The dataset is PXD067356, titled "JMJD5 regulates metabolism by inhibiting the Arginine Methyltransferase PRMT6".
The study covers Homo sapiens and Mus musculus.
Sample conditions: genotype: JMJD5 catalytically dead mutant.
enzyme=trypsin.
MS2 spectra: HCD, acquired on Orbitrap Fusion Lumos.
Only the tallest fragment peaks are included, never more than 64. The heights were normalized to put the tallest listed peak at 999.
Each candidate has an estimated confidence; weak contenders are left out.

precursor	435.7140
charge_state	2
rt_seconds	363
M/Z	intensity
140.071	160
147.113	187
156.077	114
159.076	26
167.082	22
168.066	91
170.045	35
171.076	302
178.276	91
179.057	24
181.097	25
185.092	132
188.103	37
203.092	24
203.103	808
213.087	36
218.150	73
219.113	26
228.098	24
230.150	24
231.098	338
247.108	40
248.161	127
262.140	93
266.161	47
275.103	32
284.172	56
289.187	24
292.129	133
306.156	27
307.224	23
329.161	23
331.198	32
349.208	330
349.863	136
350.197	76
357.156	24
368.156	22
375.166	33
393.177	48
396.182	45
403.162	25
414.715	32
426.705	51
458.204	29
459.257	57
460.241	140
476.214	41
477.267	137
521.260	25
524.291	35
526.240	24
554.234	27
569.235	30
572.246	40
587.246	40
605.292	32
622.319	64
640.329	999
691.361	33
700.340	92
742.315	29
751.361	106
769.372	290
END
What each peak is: 147.113 (y1) | 248.161 (y2) | 349.208 (y3) | 477.267 (y4) | 640.329 (y5) | 769.372 (y6) | 231.098 (b2) | 230.150 (y2-H2O) | 331.198 (y3-H2O) | 459.257 (y4-H2O) | 460.241 (y4-NH3) | 622.319 (y5-H2O) | 751.361 (y6-H2O) | 213.087 (b2-H2O) | 203.103 (a2) | 426.705 (precursor-H2O 2+) | 292.129 (int YQ) | 375.166 (int YQT-H2O) | 393.177 (int YQT)
Top candidate: TEYQTTK, probability 99%
Modified residues: none | Molecular formula: C37H59N9O15 | Theoretical neutral mass: 869.4131 Da | Error: +0.4 ppm | Intensity explained: 62% | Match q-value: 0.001